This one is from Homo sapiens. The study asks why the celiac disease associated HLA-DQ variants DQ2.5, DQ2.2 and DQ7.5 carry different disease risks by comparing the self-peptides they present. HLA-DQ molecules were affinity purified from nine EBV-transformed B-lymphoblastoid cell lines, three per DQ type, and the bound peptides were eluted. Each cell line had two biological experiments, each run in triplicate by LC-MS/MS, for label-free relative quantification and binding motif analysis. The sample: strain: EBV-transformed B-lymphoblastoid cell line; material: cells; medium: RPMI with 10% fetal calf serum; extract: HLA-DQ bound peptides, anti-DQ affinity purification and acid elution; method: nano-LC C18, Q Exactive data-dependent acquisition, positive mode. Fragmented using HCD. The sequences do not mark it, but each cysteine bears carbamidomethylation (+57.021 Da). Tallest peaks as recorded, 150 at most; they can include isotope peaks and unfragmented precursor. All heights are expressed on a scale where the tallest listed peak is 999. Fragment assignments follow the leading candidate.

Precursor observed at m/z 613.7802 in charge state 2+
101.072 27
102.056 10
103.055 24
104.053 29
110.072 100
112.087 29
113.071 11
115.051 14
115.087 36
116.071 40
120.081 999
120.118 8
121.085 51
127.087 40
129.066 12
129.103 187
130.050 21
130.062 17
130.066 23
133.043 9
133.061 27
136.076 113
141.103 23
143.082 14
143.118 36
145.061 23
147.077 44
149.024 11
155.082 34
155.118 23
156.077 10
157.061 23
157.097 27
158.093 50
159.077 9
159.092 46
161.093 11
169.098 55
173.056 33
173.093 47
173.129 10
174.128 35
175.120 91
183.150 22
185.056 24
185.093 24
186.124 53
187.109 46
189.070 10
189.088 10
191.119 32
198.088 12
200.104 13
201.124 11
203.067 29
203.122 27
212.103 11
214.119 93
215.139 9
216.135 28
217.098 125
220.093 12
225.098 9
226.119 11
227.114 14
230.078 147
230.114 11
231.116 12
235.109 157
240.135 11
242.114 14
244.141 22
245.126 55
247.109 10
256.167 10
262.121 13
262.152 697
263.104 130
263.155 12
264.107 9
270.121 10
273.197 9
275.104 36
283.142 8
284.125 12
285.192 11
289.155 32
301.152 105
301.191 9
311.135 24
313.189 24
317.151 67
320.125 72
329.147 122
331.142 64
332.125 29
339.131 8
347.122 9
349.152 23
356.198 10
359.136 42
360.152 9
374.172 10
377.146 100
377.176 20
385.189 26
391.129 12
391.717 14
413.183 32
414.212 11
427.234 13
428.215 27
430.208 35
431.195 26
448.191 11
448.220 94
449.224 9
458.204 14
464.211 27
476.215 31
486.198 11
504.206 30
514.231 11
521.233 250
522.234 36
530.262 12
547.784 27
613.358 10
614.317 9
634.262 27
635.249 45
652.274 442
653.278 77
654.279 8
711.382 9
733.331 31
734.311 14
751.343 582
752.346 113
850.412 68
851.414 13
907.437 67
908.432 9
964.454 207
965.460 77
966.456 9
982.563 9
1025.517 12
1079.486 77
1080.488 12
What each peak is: 175.120 y1 +R, 262.152 y2 +S, 377.176 y3 +D, 464.211 y4 +S, 521.233 y5 +G, 652.274 y6 +M, 751.343 y7 +V, 850.412 y8 +V, 907.437 y9 +G, 964.454 y10 +G, 1079.486 y11 +D, 263.104 b2 +FD, 320.125 b3 +G, 377.146 b4 +G, 476.215 b5 +V, 158.093 y1-NH3, 244.141 y2-H2O, 245.126 y2-NH3, 360.152 y3-NH3, 504.206 y5-NH3, 634.262 y6-H2O, 635.249 y6-NH3, 733.331 y7-H2O, 734.311 y7-NH3, 359.136 b4-H2O, 458.204 b5-H2O, 235.109 a2, 349.152 a4, 448.220 a5, 115.051 int(GG), 129.103 int(GV-CO), 145.061 int(GS), 157.097 int(GV), 173.056 int(DG), 185.056 int(SD-H2O), 189.070 int(MG), 203.067 int(SD), 203.122 int(VM-CO), 214.119 int(GGV), 230.078 int(DGG), 231.116 int(VM), 256.167 int(GVV), 313.189 int(GGVV), 329.147 int(DGGV), 347.122 int(GSDS), 391.129 int(MGSD), 104.053 immonium M, 112.087 immonium R-NH3, 120.081 immonium F, 121.085 immonium F 13C, 263.155 y2 13C, 264.107 b2 13C, 449.224 a5 13C, 522.234 y5 13C, 653.278 y6 13C, 654.279 y6 13C2, 752.346 y7 13C, 851.414 y8 13C, 965.460 y10 13C, 966.456 y10 13C2, 1080.488 y11 13C
Best candidate: FDGGVVMGSDSR
Confidence: near certain, 99%
Alternative assignments: -
Monoisotopic mass: 1225.5397 Da
Precursor error: +5.0 ppm
Intensity explained: 72%
From protein: Proteasome subunit beta type-9 (PSMB9, P28065)
Protein positions: 28-39
Observed mass: 1225.546 Da